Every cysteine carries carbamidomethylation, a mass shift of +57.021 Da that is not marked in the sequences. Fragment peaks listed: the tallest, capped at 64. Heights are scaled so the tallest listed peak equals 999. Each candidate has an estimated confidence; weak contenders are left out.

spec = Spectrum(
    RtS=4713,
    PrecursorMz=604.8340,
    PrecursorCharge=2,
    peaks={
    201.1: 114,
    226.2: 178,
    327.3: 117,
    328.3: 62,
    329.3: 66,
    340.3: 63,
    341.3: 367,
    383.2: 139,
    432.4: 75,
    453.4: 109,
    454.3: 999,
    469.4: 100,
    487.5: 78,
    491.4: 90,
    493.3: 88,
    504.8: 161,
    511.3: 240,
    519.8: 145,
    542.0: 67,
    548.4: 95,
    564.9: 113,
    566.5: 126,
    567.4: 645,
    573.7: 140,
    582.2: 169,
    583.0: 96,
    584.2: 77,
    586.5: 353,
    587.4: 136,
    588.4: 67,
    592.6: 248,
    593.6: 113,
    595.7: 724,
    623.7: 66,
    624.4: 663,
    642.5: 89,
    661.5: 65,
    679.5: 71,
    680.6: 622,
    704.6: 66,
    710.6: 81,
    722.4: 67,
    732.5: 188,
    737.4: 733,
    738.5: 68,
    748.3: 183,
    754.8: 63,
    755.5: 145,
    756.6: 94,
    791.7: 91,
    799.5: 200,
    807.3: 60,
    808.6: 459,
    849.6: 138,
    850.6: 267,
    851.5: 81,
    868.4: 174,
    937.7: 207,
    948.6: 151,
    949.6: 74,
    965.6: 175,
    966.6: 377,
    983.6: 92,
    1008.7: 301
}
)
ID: EAAEQLILDAK[Label:13C(6)15N(2)]
Est. probability: 0.99
Mods: a heavy SILAC label on K11; Calculated mass: 1207.6540 Da; Bond coverage: 8 of 10; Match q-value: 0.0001; Source protein: 3-methyl-2-oxobutanoate hydroxymethyltransferase (panB, A6QK86); Taxon: Staphylococcus aureus; Observed mass: 1207.653 Da; Stretches of unproven order: E1-A2, A10-K11
Ion assignments: y4 454.3 | b7-H2O 737.4 | parent-H2O^2 595.7 | b6-H2O 624.4 | y5 567.4 | y6 680.6 | y7 808.6 | y3 341.3 | y9 1008.7 | b8-H2O 850.6 | b5-H2O 511.3 | y8 937.7 | y2 226.2 | b9-H2O 965.6 | b8 868.4 | b7 755.5 | b4-H2O 383.2 | b2 201.1 | y8^2 469.4 | b9 983.6 | b6 642.5

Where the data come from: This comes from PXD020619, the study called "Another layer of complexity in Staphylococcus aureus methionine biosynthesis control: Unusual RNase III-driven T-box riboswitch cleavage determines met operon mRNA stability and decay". The sample was obtained from Staphylococcus aureus subsp. aureus str. Newman. The peptides come from proteins digested with trypsin. Fragmentation mode: CID. The fragment scans are low resolution (about ±0.5 m/z).